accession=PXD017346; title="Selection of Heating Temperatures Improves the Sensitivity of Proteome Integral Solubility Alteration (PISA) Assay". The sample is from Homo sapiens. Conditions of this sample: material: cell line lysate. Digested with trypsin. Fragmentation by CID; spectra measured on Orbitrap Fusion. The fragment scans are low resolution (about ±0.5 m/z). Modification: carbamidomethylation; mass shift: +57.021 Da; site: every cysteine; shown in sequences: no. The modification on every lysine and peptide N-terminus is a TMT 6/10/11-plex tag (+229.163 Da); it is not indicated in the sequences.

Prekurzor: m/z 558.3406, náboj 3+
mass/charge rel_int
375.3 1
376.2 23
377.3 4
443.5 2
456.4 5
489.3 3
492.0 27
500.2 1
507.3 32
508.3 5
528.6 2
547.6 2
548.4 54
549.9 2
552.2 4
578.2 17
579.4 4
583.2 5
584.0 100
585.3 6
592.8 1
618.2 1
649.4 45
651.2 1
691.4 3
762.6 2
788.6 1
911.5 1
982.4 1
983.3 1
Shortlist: {"PTEGALIALAMK": "90%"}
PTMs: only the fixed ones
Chemical formula: C70[13C]8H135N15[15N]2O20S
Theoretical neutral mass: 1671.9999 Da
Matched intensity: 91%
Bond coverage: 5 of 11
Measured neutral mass: 1672.000 Da
Residues whose order the peaks leave open: P1-I7
What each peak is:
* 376.2 = y1+
* 377.3 = y1+ isotope
* 456.4 = b7++
* 489.3 = y2-H2O+
* 492.0 = b8++
* 507.3 = y2+
* 508.3 = y2+ isotope
* 548.4 = b9++
* 549.9 = y9-H2O++
* 578.2 = y3+
* 579.4 = y3+ isotope
* 584.0 = b10++
* 649.4 = b11++
* 691.4 = y4+
* 911.5 = b7+